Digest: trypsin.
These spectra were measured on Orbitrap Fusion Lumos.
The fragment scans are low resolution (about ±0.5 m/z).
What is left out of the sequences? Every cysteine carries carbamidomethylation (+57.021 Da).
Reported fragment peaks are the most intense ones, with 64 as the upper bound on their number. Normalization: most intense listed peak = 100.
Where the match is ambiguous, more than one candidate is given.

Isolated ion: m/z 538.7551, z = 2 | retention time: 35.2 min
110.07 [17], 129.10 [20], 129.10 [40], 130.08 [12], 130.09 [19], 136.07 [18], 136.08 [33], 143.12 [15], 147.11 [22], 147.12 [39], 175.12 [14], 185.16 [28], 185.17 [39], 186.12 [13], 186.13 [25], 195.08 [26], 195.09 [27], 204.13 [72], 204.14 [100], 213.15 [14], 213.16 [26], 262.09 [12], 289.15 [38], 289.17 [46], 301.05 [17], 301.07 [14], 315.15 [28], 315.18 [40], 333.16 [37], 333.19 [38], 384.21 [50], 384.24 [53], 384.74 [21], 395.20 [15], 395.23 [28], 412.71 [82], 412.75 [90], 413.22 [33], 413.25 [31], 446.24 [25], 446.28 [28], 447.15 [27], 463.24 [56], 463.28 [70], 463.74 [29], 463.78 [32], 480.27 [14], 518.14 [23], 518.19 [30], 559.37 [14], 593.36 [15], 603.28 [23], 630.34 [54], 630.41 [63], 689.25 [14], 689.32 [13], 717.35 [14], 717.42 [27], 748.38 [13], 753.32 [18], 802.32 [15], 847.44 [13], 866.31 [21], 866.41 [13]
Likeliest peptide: QDMALAGGADK, 0.90
Modifications: none
Chemical formula: C43H73N13O17S
Calculated monoisotopic mass: 1075.4968 Da
Share of listed intensity explained: 15%
Observed mass: 1075.496 Da
Ions assigned:
110.07 [17] (none), 129.10 [20] (none), 129.10 [40] (y1-H2O), 130.08 [12] (none), 130.09 [19] (none), 136.07 [18] (none), 136.08 [33] (none), 143.12 [15] (none), 147.11 [22] (none), 147.12 [39] (y1), 175.12 [14] (none), 185.16 [28] (none), 185.17 [39] (none), 186.12 [13] (none), 186.13 [25] (none), 195.08 [26] (none), 195.09 [27] (none), 204.13 [72] (none), 204.14 [100] (none), 213.15 [14] (none), 213.16 [26] (none), 262.09 [12] (y2), 289.15 [38] (none), 289.17 [46] (none), 301.05 [17] (none), 301.07 [14] (none), 315.15 [28] (y3-H2O), 315.18 [40] (none), 333.16 [37] (none), 333.19 [38] (y3), 384.21 [50] (none), 384.24 [53] (none), 384.74 [21] (none), 395.20 [15] (none), 395.23 [28] (none), 412.71 [82] (none), 412.75 [90] (none), 413.22 [33] (none), 413.25 [31] (none), 446.24 [25] (none), 446.28 [28] (b4), 447.15 [27] (none), 463.24 [56] (none), 463.28 [70] (none), 463.74 [29] (none), 463.78 [32] (none), 480.27 [14] (none), 518.14 [23] (none), 518.19 [30] (y6), 559.37 [14] (b5), 593.36 [15] (none), 603.28 [23] (none), 630.34 [54] (none), 630.41 [63] (b6), 689.25 [14] (none), 689.32 [13] (none), 717.35 [14] (none), 717.42 [27] (none), 748.38 [13] (none), 753.32 [18] (none), 802.32 [15] (none), 847.44 [13] (none), 866.31 [21] (none), 866.41 [13] (none)